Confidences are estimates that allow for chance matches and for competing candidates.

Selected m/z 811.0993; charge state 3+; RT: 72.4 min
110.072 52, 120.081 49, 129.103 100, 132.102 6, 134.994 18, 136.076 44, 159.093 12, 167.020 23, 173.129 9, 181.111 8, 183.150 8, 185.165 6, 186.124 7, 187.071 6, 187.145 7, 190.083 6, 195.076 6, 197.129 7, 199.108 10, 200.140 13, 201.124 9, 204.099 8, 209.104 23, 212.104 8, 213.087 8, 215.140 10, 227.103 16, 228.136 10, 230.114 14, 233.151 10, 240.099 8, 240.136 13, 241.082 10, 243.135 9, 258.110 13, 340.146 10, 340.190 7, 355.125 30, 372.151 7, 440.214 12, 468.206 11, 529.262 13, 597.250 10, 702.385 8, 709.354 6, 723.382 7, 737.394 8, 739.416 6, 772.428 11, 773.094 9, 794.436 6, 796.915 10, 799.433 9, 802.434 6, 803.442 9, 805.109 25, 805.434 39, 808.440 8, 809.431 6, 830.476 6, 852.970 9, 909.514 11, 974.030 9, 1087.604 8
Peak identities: y2 +NA 204.099, y6 702.385, y7 +K 830.476, y14^2 803.442, y15^2 +V 852.970, y16^2 +L 909.514, y17^2 +E 974.030, y19^2 +NL 1087.604, b2 +QE 258.110, b3 +N 372.151, y2-17 187.071, y14-18^2 794.436, b2-18 240.099, b2-17 241.082, b3-17 355.125, b4-17 468.206, b5-17 597.250, b6-18 709.354, a2 230.114, precursor-18^3 805.109, precursor-17^3 805.434, immonium F 120.081
Top hit: QENLELVEKGFSNLKKQIENA
Chance of being right: 90%
Runners-up: none found
Precursor error: +0.3 ppm
Explained intensity: 34%
Bonds covered: 9 of 20
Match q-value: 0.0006
From protein: C-1-tetrahydrofolate synthase, cytoplasmic (MTHFD1, P11586)
Protein's organism: Homo sapiens
Measured neutral mass: 2430.276 Da
Order not shown by the fragments: Q1-E2, E8-L14, K16-E19, N20-A21

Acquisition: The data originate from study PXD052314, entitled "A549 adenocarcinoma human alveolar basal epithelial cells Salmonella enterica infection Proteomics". Species in the dataset: Escherichia coli and Homo sapiens. Experimental condition: strain: A549; material: cells. There was no protease digestion in this experiment. Acquisition details: instrument Orbitrap Exploris 480, fragmentation HCD.